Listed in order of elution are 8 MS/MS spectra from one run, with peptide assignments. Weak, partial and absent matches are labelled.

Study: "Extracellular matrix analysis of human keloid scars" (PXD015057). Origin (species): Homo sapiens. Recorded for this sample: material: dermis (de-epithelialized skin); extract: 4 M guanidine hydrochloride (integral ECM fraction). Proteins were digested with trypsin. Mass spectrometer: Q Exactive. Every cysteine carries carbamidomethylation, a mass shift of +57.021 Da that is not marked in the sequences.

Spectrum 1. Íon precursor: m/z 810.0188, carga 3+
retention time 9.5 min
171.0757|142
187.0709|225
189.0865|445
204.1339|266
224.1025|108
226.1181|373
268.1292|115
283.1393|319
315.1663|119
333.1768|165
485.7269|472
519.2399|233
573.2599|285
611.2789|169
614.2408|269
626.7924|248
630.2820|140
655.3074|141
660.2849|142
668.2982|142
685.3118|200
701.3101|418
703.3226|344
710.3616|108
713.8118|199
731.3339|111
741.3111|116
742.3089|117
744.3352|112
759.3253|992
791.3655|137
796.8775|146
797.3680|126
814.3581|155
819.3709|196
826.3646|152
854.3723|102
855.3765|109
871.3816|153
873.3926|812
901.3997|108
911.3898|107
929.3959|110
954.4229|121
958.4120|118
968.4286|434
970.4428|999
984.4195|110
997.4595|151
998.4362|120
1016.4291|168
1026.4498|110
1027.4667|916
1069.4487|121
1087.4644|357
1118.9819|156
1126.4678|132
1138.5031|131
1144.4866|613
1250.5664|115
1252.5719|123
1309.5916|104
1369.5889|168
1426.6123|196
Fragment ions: 204.1339: y2, 333.1768: y3, 519.2399: y5, 703.3226: y7, 873.3926: y9, 187.0709: b2, 573.2599: b6, 630.2820: b7, 759.3253: b8, 929.3959: b10, 1016.4291: b11, 1087.4644: b12, 1144.4866: b13, 315.1663: y3-H2O, 685.3118: y7-H2O, 855.3765: y9-H2O, 968.4286: y10-H2O, 826.3646: y18-H2O++, 741.3111: b8-H2O, 911.3898: b10-H2O, 1069.4487: b12-H2O, 1126.4678: b13-H2O, 731.3339: a8, 901.3997: a10, 171.0757: P[+15.9949]G internal, 268.1292: P[+15.9949]GP internal
Likeliest peptide: GESGNKGEP[+15.9949]GSAGP[+15.9949]QGP[+15.9949]P[+15.9949]GPSGEEGK
Confidence: tentative
Next best: GESGNKGEP[+15.9949]GSAGPQGP[+15.9949]P[+15.9949]GP[+15.9949]SGEEGK (doubtful)

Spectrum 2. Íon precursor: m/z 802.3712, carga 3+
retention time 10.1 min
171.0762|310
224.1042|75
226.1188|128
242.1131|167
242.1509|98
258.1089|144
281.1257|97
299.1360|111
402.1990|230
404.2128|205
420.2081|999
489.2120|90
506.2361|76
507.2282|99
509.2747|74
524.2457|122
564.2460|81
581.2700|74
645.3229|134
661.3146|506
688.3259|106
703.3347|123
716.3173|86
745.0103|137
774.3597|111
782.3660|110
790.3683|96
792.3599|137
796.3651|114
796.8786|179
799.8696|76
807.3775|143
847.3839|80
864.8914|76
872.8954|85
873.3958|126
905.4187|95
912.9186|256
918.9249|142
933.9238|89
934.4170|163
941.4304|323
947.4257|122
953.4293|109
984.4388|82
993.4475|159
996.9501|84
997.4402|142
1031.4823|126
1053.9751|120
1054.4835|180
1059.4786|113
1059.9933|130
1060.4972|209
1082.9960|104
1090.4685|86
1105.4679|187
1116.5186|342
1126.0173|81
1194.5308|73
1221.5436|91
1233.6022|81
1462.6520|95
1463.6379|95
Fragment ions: none
Likeliest peptide: not identified

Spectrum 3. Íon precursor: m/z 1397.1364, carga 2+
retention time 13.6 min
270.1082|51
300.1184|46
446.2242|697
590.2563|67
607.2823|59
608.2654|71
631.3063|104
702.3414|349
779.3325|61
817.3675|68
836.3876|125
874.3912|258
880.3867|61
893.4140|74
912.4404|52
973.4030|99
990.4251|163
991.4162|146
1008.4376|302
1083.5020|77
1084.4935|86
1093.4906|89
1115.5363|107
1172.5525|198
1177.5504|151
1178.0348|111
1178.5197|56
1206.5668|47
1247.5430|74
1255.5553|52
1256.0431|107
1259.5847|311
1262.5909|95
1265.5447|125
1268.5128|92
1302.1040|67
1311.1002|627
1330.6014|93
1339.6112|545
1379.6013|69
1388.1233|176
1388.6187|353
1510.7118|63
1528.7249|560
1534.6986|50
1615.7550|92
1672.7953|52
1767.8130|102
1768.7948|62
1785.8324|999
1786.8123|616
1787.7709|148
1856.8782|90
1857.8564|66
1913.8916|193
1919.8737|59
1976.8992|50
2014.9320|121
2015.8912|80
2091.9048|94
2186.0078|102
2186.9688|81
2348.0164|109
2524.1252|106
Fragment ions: 446.2242: y4, 631.3063: y6, 702.3414: y7, 817.3675: y8, 874.3912: y9, 1115.5363: y11, 1172.5525: y12, 1259.5847: y13, 1528.7249: y16, 1615.7550: y17, 1672.7953: y18, 1785.8324: y19, 893.4140: y19++, 1856.8782: y20, 1913.8916: y21, 2014.9320: y22, 2186.0078: y24, 1093.4906: y24++, 1177.5504: y26++, 2524.1252: y28, 1262.5909: y28++, 1311.1002: y29++, 1339.6112: y30++, 270.1082: b3, 608.2654: b7, 779.3325: b9, 880.3867: b10, 1008.4376: b12, 1178.5197: b14, 1265.5447: b15, 1534.6986: b18, 1919.8737: b22, 1976.8992: b23, 2091.9048: b24, 2348.0164: b27, 1510.7118: y16-H2O, 1767.8130: y19-H2O, 1768.7948: y19-NH3, 1084.4935: y24-H2O++, 1302.1040: y29-H2O++, 1330.6014: y30-H2O++, 590.2563: b7-H2O, 990.4251: b12-H2O, 991.4162: b12-NH3, 1247.5430: b15-H2O, 1388.1233: precursor-H2O++, 1388.6187: precursor-NH3++, 300.1184: P[+15.9949]GE internal
Likeliest peptide: DGPP[+15.9949]GPAGNTGAP[+15.9949]GSP[+15.9949]GVSGP[+15.9949]KGDAGQP[+15.9949]GEK
Confidence: leaning

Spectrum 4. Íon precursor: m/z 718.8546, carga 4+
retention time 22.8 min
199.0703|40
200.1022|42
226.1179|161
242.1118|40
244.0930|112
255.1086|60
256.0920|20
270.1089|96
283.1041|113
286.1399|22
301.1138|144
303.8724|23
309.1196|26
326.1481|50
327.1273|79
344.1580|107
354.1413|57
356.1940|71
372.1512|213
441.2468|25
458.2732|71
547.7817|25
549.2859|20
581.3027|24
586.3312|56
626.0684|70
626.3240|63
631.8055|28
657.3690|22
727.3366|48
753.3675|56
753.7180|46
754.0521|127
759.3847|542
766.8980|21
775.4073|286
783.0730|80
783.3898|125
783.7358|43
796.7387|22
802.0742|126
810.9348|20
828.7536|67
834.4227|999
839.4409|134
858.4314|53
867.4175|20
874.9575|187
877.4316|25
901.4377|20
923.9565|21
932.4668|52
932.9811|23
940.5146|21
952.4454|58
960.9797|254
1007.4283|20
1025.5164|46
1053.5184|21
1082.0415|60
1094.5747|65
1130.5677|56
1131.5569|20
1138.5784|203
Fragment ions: 458.2732: y4, 586.3312: y6, 657.3690: y7, 940.5146: y10, 775.4073: y16++, 810.9348: y17++, 839.4409: y18++, 874.9575: y19++, 932.4668: y20++, 960.9797: y21++, 1082.0415: y24++, 1138.5784: y25++, 759.3847: y25+++, 783.0730: y26+++, 802.0742: y27+++, 834.4227: y28+++, 244.0930: b3, 301.1138: b4, 372.1512: b5, 952.4454: b12, 441.2468: y4-NH3, 766.8980: y16-NH3++, 923.9565: y20-NH3++, 283.1041: b4-H2O, 354.1413: b5-H2O, 344.1580: a5, 200.1022: AGA internal, 226.1179: GAP internal, 242.1118: GAP[+15.9949] internal, 356.1940: P[+15.9949]GGK internal
Likeliest peptide: GDAGAPGAP[+15.9949]GGKGDAGAP[+15.9949]GERGPP[+15.9949]GLAGAP[+15.9949]GLR
Confidence: tentative
Next best: GDAGAP[+15.9949]GAPGGKGDAGAP[+15.9949]GERGPP[+15.9949]GLAGAP[+15.9949]GLR (doubtful)

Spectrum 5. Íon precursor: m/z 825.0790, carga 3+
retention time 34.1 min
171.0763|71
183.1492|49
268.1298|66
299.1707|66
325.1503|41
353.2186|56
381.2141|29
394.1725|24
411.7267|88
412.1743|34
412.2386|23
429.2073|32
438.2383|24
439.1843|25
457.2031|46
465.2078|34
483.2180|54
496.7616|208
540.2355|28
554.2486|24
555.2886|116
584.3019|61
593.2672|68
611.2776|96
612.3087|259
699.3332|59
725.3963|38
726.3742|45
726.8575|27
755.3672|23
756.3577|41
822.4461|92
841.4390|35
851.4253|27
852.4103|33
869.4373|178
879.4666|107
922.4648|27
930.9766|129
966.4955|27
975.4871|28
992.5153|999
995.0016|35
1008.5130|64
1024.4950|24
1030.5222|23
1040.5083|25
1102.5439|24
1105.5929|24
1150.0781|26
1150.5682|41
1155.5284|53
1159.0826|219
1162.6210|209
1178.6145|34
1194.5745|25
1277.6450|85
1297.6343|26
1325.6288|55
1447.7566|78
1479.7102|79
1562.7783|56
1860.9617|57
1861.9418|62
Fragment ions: 555.2886: y5, 612.3087: y6, 725.3963: b8, 822.4461: b9, 411.7267: b9++, 879.4666: b10, 992.5153: b11, 496.7616: b11++, 975.4871: b11-NH3, 922.4648: b21-H2O++, 171.0763: GP[+15.9949] internal, 299.1707: GP[+15.9949]K internal
Likeliest peptide: GARGPTGKPGP[+15.9949]KGTSGGDGPP[+15.9949]GPPGER
Confidence: doubtful
Next best: GARGPTGKPGPKGTSGGDGPP[+15.9949]GPP[+15.9949]GER (doubtful)

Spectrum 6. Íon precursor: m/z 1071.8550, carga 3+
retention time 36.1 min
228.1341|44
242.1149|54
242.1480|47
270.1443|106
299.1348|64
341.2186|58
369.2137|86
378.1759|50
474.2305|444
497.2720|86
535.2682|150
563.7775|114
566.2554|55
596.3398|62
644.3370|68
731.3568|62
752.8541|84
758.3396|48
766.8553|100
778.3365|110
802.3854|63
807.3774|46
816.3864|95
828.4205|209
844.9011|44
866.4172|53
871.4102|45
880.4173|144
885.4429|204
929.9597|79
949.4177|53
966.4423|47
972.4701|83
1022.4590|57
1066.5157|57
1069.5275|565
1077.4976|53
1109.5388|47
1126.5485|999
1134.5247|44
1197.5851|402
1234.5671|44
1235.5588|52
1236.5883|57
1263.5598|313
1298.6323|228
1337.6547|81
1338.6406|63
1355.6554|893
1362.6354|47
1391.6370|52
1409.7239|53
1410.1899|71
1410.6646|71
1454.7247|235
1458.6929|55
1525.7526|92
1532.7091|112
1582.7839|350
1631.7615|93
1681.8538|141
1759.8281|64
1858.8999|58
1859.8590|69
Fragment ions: 474.2305: y4, 644.3370: y6, 828.4205: y8, 885.4429: y9, 972.4701: y10, 1069.5275: y11, 535.2682: y11++, 1126.5485: y12, 563.7775: y12++, 1197.5851: y13, 1298.6323: y14, 1355.6554: y15, 1454.7247: y16, 1525.7526: y17, 1582.7839: y18, 1681.8538: y19, 242.1149: b3, 299.1348: b4, 566.2554: b7, 778.3365: b9, 1077.4976: b12, 1134.5247: b13, 1263.5598: b14, 1532.7091: b17, 766.8553: b17++, 1631.7615: b18, 816.3864: b18++, 844.9011: b19++, 1759.8281: b20, 880.4173: b20++, 1858.8999: b21, 1337.6547: y15-H2O, 1338.6406: y15-NH3, 378.1759: b5-H2O, 758.3396: b17-NH3++, 807.3774: b18-H2O++, 871.4102: b20-H2O++, 1235.5588: a14, 228.1341: VGA internal, 270.1443: P[+15.9949]GV internal, 369.2137: P[+15.9949]GVV internal, 497.2720: P[+15.9949]GVVGA internal
Likeliest peptide: GPSGPP[+15.9949]GPDGNKGEP[+15.9949]GVVGAVGTAGPSGPSGLP[+15.9949]GER
Confidence: leaning

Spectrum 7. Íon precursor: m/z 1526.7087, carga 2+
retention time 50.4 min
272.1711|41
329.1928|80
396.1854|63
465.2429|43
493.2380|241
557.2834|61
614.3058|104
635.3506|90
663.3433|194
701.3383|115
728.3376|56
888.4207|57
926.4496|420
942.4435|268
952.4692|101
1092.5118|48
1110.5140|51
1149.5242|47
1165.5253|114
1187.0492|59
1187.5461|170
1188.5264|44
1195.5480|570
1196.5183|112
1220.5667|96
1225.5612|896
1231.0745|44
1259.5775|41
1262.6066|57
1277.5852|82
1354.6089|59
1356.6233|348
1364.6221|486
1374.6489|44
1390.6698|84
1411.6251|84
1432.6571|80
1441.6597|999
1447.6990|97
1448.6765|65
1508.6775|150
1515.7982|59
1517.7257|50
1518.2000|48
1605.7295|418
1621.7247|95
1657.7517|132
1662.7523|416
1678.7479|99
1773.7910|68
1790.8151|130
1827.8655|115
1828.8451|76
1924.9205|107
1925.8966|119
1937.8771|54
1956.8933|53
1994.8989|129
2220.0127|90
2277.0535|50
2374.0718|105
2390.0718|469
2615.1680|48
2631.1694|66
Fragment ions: 272.1711: y2, 329.1928: y3, 557.2834: y5, 614.3058: y6, 701.3383: y7, 926.4496: y10, 1225.5612: y13, 1354.6089: y14, 1411.6251: y15, 1508.6775: y16, 1605.7295: y17, 1662.7523: y18, 1790.8151: y19, 1937.8771: y20, 1994.8989: y21, 2220.0127: y23, 1110.5140: y23++, 2277.0535: y24, 2390.0718: y25, 1195.5480: y25++, 1231.0745: y26++, 1259.5775: y27++, 2631.1694: y28, 1364.6221: y29++, 1441.6597: y31++, 663.3433: b8, 1262.6066: b14, 1390.6698: b15, 1447.6990: b16, 1827.8655: b20, 1773.7910: y19-NH3, 1432.6571: y31-H2O++, 635.3506: a8, 1518.2000: precursor-NH3++, 396.1854: P[+15.9949]GPQ internal, 493.2380: PGPP[+15.9949]GA internal
Likeliest peptide: GLPGPP[+15.9949]GAP[+15.9949]GPQGFQGPPGEP[+15.9949]GEPGASGPMGPR
Confidence: tentative
Next best: GLP[+15.9949]GPPGAP[+15.9949]GPQGFQGPPGEPGEP[+15.9949]GASGPMGPR (doubtful); GLPGPP[+15.9949]GAP[+15.9949]GPQGFQGPPGEPGEP[+15.9949]GASGPMGPR (doubtful)

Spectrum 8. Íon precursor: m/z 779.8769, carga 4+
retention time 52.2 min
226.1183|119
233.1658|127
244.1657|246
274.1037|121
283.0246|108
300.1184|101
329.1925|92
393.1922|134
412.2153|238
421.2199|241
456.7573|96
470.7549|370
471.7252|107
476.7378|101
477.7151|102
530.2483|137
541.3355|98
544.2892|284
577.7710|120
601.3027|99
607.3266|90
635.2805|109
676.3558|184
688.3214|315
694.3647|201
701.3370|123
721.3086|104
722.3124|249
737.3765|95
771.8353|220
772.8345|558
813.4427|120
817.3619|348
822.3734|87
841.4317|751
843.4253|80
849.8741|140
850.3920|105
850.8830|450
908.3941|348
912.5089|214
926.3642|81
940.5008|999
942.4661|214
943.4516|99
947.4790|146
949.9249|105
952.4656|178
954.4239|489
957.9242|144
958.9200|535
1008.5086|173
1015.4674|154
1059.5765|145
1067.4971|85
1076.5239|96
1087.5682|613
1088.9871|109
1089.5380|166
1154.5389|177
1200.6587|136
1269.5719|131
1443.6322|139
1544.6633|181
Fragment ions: 393.1922: y3, 530.2483: y4, 688.3214: y6, 817.3619: y7, 954.4239: y8, 477.7151: y8++, 1067.4971: y9, 1154.5389: y10, 577.7710: y10++, 1269.5719: y11, 635.2805: y11++, 721.3086: y13++, 771.8353: y14++, 849.8741: y16++, 957.9242: y18++, 607.3266: b5, 694.3647: b6, 841.4317: b7, 421.2199: b7++, 940.5008: b8, 470.7549: b8++, 1087.5682: b9, 544.2892: b9++, 1200.6587: b10, 737.3765: b13++, 676.3558: b6-H2O, 412.2153: b7-H2O++, 813.4427: a7, 912.5089: a8, 1059.5765: a9, 274.1037: TDG internal
Likeliest peptide: RHAELSFVFLTDGVTGN[+0.9840]DSLHESAHSMR at M+2
Confidence: fairly confident
PTMs: deamidation on N17 | Elemental formula: C133H204N40O45S